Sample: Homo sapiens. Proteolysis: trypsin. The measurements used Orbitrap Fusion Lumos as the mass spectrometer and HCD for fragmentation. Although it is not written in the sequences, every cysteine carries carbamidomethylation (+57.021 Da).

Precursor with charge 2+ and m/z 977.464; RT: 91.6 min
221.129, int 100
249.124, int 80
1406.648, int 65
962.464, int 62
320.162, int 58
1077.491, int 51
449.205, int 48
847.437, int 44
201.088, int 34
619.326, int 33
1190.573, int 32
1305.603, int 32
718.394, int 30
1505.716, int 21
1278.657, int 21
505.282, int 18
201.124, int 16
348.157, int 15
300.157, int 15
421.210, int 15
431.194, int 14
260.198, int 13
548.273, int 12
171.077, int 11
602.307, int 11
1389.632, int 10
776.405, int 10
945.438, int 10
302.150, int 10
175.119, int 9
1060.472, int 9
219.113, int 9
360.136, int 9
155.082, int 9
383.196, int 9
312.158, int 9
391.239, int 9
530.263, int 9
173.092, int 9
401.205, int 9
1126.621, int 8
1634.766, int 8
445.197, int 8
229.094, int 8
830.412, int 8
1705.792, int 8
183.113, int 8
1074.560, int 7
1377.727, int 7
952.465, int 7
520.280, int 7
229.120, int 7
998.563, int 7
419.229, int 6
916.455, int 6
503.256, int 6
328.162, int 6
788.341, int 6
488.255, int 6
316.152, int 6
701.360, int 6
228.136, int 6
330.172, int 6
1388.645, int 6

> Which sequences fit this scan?
TFAEVTDLDN[Deamidated]EVNNMLK, probability 95%

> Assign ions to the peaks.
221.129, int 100 a2
249.124, int 80 b2
1406.648, int 65 y12
962.464, int 62 y8
320.162, int 58 b3
1077.491, int 51 y9
449.205, int 48 b4
847.437, int 44 y7
201.088, int 34 internal AE
619.326, int 33 y5
1190.573, int 32 y10
1305.603, int 32 y11
718.394, int 30 y6
1505.716, int 21 y13
1278.657, int 21 ?
505.282, int 18 y4
201.124, int 16 internal VT
348.157, int 15 internal FAE
300.157, int 15 internal AEV
421.210, int 15 a4
431.194, int 14 b4-H2O
260.198, int 13 y2
548.273, int 12 b5
171.077, int 11 ?
602.307, int 11 ?
1389.632, int 10 y12-NH3
776.405, int 10 ?
945.438, int 10 y8-NH3
302.150, int 10 b3-H2O
175.119, int 9 ?
1060.472, int 9 y9-NH3
219.113, int 9 internal FA
360.136, int 9 internal NNM
155.082, int 9 ?
383.196, int 9 ?
312.158, int 9 ?
391.239, int 9 y3
530.263, int 9 b5-H2O
173.092, int 9 internal AE-CO
401.205, int 9 internal AEVT
1126.621, int 8 ?
1634.766, int 8 y14
445.197, int 8 internal EVTD
229.094, int 8 internal NN
830.412, int 8 y7-NH3
1705.792, int 8 y15
183.113, int 8 internal VT-H2O
1074.560, int 7 ?
1377.727, int 7 ?
952.465, int 7 ?
520.280, int 7 a5
229.120, int 7 internal EV
998.563, int 7 ?
419.229, int 6 ?
916.455, int 6 ?
503.256, int 6 ?
328.162, int 6 internal VNN
788.341, int 6 ?
488.255, int 6 y4-NH3
316.152, int 6 internal VTD
701.360, int 6 ?
228.136, int 6 ?
330.172, int 6 ?
1388.645, int 6 y12-H2O

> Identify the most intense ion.
At m/z 221.129: a2, corresponding to the first 2 residues (TF), charge 1+, minus CO.